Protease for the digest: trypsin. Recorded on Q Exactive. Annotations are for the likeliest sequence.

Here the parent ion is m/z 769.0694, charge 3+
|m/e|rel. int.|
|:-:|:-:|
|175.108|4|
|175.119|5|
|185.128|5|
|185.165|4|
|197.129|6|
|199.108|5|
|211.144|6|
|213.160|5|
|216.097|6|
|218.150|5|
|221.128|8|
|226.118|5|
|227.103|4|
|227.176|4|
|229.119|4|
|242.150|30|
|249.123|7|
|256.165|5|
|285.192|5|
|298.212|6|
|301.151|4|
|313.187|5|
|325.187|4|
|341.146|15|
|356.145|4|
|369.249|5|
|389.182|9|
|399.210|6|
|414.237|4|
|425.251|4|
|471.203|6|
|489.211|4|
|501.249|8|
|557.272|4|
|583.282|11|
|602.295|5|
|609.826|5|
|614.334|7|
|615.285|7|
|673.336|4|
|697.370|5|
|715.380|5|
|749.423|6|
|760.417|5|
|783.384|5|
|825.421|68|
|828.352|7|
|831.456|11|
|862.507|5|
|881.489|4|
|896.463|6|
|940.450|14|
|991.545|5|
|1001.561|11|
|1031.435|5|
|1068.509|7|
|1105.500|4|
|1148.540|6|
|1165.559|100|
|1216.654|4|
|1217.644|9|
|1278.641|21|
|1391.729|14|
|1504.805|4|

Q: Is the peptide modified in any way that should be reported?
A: Negative.

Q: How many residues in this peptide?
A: Residues: 23.

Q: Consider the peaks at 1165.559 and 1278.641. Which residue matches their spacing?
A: The spacing of 113.082 matches leucine or isoleucine (L/I), whose residue mass is 113.084.

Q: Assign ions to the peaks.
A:
- 1165.559: y10
- 825.421: y7
- 242.150: b3
- 1278.641: y11
- 341.146: PQD internal
- 1391.729: y12
- 940.450: y8
- 583.282: y10^2
- 615.285: y5
- 1068.509: y9
- 298.212: ALL internal
- 399.210: y3
- 896.463: b11-H2O
- 1148.540: y10-NH3
- 216.097: TGG internal
- 211.144: LP internal
- 175.119: y1
- 313.187: b4
- 185.128: AL internal
- 226.118: PQ internal
- 285.192: a4
- 256.165: ALA internal
- 783.384: b10-H2O
- 369.249: AALL internal
- 1504.805: y13
- 227.176: LL internal
- 414.237: b5

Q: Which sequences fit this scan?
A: GALATGGMAALLLPQDPLSESHR
Confidence: 99%
Likely also present: TTPYQVAC(cam)GISQGLADNTVIAK [z=3] - y2 218.150, y7 760.417, y8 831.456, y10 1001.561, y12 1216.654